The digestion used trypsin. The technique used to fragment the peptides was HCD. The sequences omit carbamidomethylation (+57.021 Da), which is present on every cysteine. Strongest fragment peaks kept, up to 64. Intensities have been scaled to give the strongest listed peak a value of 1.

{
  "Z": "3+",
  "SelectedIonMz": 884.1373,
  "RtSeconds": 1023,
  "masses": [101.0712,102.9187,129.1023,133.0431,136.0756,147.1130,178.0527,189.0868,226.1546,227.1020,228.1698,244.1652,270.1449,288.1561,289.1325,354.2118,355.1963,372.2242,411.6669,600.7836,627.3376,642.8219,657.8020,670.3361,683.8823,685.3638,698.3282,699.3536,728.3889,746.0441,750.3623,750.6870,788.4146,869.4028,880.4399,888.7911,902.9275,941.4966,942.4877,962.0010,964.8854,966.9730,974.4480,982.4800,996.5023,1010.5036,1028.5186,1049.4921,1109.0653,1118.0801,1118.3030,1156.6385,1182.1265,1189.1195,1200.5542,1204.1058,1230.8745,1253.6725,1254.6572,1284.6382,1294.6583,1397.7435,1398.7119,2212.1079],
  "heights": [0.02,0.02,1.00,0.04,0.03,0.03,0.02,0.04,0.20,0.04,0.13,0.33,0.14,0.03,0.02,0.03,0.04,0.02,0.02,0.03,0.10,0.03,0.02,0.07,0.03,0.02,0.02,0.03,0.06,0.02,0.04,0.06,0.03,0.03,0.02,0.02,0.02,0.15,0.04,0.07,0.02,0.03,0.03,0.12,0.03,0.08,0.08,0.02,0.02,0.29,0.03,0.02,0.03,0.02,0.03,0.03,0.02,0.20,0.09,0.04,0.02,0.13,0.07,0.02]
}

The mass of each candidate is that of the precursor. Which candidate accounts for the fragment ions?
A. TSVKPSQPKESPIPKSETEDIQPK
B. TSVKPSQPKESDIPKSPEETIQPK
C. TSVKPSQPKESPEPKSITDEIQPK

Answer: B
The b and y ion matches total 10 for A, 20 for B and 10 for C.

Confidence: almost certain, 99%
Peak labels: immonium Q 101.0712, y1-H2O 129.1023, y1 147.1130, b2 189.0868, y2-H2O 226.1546, int PE 227.1020, int VK 228.1698, y2 244.1652, b3-H2O 270.1449, b3 288.1561, y3-H2O 354.2118, y3-NH3 355.1963, y3 372.2242, y11++ 627.3376, b12++ 642.8219, int PKESDI 670.3361, y12++ 683.8823, b13++ 699.3536, b7 728.3889, y21+++ 788.4146, y8 941.4966, y17++ 962.0010, y9-H2O 1010.5036, y9 1028.5186, y20-H2O++ 1109.0653, y20++ 1118.0801, y10 1156.6385, y21++ 1182.1265, b22++ 1204.1058, y11 1253.6725, b12 1284.6382, b13 1397.7435